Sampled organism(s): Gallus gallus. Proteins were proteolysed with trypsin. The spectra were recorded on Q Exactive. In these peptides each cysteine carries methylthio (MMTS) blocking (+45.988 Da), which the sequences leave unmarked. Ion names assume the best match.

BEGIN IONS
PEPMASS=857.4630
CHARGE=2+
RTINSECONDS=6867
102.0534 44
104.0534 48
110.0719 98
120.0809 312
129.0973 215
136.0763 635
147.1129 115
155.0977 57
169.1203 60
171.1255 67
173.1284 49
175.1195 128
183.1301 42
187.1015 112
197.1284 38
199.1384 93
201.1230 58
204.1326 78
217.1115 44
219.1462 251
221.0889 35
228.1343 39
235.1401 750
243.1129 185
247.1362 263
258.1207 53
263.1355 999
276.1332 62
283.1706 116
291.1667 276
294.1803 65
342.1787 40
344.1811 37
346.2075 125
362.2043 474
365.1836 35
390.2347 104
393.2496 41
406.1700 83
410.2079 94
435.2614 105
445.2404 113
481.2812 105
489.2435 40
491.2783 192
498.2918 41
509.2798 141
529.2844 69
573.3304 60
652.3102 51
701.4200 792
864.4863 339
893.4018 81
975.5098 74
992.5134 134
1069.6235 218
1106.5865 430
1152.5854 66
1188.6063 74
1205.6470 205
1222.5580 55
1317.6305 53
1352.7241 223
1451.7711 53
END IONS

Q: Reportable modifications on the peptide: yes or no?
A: The answer is no.

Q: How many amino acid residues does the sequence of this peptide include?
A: The peptide has 15 residues.

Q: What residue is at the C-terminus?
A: K, lysine.

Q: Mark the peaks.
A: 147.11 y1; 204.13 y2; 291.17 y3; 390.23 y4; 491.28 y5; 701.42 y7; 864.49 y8; 1106.59 y10; 1205.65 y11; 1352.72 y12; 1451.77 y13; 263.14 b2; 362.20 b3; 509.28 b4; 975.51 y9-NH3; 1188.61 y11-NH3; 235.14 a2; 481.28 a4; 173.13 int TV-CO; 201.12 int TV; 342.18 int VNQ; 406.17 int NQY; 489.24 int FVNQ; 498.29 int PLTVS; 120.08 imm. F; 136.08 imm. Y

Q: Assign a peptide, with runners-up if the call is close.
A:
1. YVVFVNQYPLTVSGK (0.99)

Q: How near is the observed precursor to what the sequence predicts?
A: The theoretical value, m/z 857.4642, yields a relative error of -1.3 ppm.

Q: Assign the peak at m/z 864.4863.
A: m/z 864.4863 is identified as y8, representing the last 8 residues (YPLTVSGK), charge 1+.

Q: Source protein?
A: Medium-chain acyl-CoA ligase ACSF2, mitochondrial (ACSF2, A0A8V1AJQ5), residues 772 to 786.